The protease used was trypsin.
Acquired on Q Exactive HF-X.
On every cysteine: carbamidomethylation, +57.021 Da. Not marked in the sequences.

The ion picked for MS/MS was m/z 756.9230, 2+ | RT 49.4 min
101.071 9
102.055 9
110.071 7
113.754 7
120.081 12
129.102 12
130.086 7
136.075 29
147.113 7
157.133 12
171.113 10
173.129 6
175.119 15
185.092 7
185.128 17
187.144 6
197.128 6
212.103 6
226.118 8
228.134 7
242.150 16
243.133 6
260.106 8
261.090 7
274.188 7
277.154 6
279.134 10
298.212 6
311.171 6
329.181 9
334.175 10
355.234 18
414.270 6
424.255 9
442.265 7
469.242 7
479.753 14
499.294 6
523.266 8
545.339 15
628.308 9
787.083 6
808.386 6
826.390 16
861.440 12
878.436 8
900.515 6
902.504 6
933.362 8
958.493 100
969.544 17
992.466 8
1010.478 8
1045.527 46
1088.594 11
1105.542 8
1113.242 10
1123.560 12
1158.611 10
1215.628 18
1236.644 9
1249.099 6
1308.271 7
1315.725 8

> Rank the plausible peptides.
ALIGLSPGGSDASIVR (very strong, 99%)

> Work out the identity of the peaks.
175.119 -> y1 | 274.188 -> y2 | 545.339 -> y5 | 861.440 -> y9 | 958.493 -> y10 | 479.753 -> y10++ | 1045.527 -> y11 | 523.266 -> y11++ | 1158.611 -> y12 | 1215.628 -> y13 | 185.128 -> b2 | 298.212 -> b3 | 355.234 -> b4 | 157.133 -> a2 | 171.113 -> IG internal | 185.092 -> SP internal | 212.103 -> PGG internal

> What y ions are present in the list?
y1, y2, y5, y9, y10, y11, y12 and y13.

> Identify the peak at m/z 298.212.
That peak, m/z 298.212, is b3: the first 3 residues (ALI), charge 1+.